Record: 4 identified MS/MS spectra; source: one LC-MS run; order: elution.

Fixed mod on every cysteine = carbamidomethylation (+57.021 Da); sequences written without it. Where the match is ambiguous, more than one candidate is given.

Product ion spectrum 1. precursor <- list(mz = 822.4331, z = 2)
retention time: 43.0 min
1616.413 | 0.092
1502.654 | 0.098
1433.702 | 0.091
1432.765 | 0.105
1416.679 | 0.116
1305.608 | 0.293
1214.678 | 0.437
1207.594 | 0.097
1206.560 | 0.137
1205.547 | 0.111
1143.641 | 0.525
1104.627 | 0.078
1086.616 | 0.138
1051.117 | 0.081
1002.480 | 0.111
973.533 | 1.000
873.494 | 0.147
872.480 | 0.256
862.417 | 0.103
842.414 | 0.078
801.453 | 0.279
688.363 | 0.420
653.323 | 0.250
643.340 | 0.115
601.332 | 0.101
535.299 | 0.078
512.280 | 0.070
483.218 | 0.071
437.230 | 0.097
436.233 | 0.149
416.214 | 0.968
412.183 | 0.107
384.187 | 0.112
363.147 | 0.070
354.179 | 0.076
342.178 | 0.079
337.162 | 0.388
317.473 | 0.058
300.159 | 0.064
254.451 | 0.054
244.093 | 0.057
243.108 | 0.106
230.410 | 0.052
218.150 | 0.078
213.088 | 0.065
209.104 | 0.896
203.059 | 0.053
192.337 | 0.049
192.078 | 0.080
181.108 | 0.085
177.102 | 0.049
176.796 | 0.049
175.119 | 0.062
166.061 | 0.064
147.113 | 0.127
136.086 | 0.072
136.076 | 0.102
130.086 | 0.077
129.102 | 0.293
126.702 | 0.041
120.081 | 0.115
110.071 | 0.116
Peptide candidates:
* GGESVAGITAISGKPGDK: near certain, 99%
Theoretical neutral mass: 1642.8526 Da | Source protein: Calpastatin (CAST, P20810) | Taxon: Homo sapiens
Assignments:
  147.113 y1 +K
  416.214 y4 +PGD
  601.332 y6 +GK
  688.363 y7 +S
  801.453 y8 +I
  872.480 y9 +A
  973.533 y10 +T
  1086.616 y11 +I
  1143.641 y12 +G
  1214.678 y13 +A
  244.093 b3 +GGE
  129.102 y1-H2O
  130.086 y1-NH3
  535.299 y11-NH3^2+
  412.183 b5-H2O
  483.218 b6-H2O
  653.323 b8-H2O

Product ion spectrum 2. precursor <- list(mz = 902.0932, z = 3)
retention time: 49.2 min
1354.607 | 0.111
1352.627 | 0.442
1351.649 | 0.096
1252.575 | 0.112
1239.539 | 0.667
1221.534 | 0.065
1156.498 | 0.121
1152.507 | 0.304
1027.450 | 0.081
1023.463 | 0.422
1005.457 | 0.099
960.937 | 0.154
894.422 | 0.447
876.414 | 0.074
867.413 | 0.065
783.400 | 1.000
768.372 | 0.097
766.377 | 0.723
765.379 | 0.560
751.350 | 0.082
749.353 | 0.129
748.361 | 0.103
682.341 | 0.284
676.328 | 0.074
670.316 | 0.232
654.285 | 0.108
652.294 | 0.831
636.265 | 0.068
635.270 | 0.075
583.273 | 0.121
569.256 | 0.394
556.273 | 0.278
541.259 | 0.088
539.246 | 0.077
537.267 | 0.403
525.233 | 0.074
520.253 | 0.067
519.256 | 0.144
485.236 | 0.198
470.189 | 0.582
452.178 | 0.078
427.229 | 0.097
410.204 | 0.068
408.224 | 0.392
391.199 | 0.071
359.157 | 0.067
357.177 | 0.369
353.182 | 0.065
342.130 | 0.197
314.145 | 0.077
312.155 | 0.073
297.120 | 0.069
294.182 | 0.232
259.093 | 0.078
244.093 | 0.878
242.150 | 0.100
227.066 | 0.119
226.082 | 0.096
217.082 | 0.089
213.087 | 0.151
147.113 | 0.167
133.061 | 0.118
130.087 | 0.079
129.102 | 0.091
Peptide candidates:
* DQIQANLPDEQVLSEEEIDENFK with an M+1 precursor: very likely, 90%
Theoretical neutral mass: 2702.2559 Da | Source protein: Calpain-1 catalytic subunit (CAPN1, P07384) | Taxon: Homo sapiens
Assignments:
  147.113 y1 +K
  294.182 y2 +F
  408.224 y3 +N
  537.267 y4 +E
  652.294 y5 +D
  765.379 y6 +I
  894.422 y7 +E
  1023.463 y8 +E
  1152.507 y9 +E
  1239.539 y10 +S
  1352.627 y11 +L
  960.937 y16^2+
  244.093 b2 +DQ
  357.177 b3 +I
  485.236 b4 +Q
  556.273 b5 +A
  670.316 b6 +N
  783.400 b7 +L
  1252.575 b11
  1351.649 b12 +V
  129.102 y1-H2O
  130.087 y1-NH3
  391.199 y3-NH3
  519.256 y4-H2O
  635.270 y5-NH3
  876.414 y7-H2O
  1005.457 y8-H2O
  1221.534 y10-H2O
  226.082 b2-H2O
  227.066 b2-NH3
  539.246 b5-NH3
  766.377 b7-NH3
  213.087 int PD
  217.082 int SE
  242.150 int QI
  259.093 int EE
  314.145 int QAN
  342.130 int PDE
  427.229 int IQAN
  470.189 int PDEQ
  569.256 int PDEQV
  682.341 int PDEQVL

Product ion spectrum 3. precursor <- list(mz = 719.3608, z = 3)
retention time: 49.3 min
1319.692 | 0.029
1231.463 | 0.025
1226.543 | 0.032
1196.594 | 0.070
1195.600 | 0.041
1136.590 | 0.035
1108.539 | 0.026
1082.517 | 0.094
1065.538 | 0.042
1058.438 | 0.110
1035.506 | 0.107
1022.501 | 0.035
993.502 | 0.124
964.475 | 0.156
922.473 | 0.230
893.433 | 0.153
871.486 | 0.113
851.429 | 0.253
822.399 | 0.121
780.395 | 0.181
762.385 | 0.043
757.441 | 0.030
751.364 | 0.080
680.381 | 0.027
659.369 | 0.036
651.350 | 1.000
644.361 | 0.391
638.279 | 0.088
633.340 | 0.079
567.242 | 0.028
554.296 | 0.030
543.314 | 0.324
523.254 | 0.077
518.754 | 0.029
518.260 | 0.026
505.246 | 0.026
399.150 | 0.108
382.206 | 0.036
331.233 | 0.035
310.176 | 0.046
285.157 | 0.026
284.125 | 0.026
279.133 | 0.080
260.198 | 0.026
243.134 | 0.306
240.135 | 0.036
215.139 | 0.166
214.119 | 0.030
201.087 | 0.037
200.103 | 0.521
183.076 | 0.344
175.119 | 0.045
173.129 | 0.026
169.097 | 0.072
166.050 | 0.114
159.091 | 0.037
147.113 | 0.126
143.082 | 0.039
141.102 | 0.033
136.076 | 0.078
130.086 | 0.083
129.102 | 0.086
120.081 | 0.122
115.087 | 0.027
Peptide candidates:
* AQPDGEPAALAAAAAAEPPFYK: very likely, 90%
Theoretical neutral mass: 2155.0586 Da | Source protein: Insulin receptor substrate 4 (IRS4, O14654) | Taxon: Homo sapiens
Assignments:
  147.113 y1 +K
  310.176 y2 +Y
  554.296 y4 +PF
  651.350 y5 +P
  780.395 y6 +E
  851.429 y7 +A
  922.473 y8 +A
  993.502 y9 +A
  1319.692 y13
  200.103 b2 +AQ
  129.102 y1-H2O
  130.086 y1-NH3
  762.385 y6-H2O
  183.076 b2-NH3
  115.087 int AA-CO
  141.102 int PA-CO
  143.082 int AA
  169.097 int PA
  201.087 int AE
  214.119 int AAA
  240.135 int PAA
  284.125 int GEP
  285.157 int AAAA
  399.150 int PDGE
  505.246 int PPFY
  567.242 int PDGEPA
  120.081 imm(F)
  136.076 imm(Y)

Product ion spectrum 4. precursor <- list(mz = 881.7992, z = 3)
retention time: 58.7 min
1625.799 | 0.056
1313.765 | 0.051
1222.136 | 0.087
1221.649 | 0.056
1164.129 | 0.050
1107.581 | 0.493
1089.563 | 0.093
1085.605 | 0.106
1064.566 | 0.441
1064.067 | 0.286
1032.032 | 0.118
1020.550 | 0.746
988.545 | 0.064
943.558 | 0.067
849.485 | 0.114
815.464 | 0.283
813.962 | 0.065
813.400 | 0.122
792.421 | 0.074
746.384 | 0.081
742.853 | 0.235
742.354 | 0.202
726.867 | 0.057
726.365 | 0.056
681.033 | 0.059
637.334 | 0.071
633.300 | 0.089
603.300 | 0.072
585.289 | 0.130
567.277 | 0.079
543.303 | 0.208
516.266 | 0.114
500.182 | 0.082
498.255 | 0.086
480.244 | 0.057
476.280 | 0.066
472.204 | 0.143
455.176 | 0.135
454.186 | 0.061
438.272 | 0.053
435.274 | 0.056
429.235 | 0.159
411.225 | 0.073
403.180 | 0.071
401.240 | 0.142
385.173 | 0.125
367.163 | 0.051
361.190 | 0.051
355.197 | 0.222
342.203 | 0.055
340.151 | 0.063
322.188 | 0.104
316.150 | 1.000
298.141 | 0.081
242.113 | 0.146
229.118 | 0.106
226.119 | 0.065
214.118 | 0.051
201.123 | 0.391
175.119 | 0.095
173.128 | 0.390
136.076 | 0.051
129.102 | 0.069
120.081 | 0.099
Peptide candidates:
* SLDLSSPNMANTVNAALKPLETLSR with an M+1 precursor: very likely, 90%
Theoretical neutral mass: 2641.3745 Da | Source protein: E3 ubiquitin-protein ligase HUWE1 (HUWE1, Q7Z6Z7) | Taxon: Homo sapiens
Assignments:
  175.119 y1 +R
  476.280 y4 +TLS
  815.464 y7 +PLE
  943.558 y8 +K
  813.962 y15^2+
  849.485 y16^2+ +A
  1020.550 y19^2+ +PNM
  1064.067 y20^2+ +S
  1107.581 y21^2+ +S
  1164.129 y22^2+ +L
  201.123 b2 +SL
  316.150 b3 +D
  429.235 b4 +L
  516.266 b5 +S
  603.300 b6 +S
  298.141 b3-H2O
  411.225 b4-H2O
  498.255 b5-H2O
  585.289 b6-H2O
  173.128 a2
  401.240 a4
  214.118 int VN
  229.118 int LD
  342.203 int LDL
  403.180 int DLSS
  1064.566 y20^2+ isotope

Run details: Species: Homo sapiens. Fragmentation by HCD.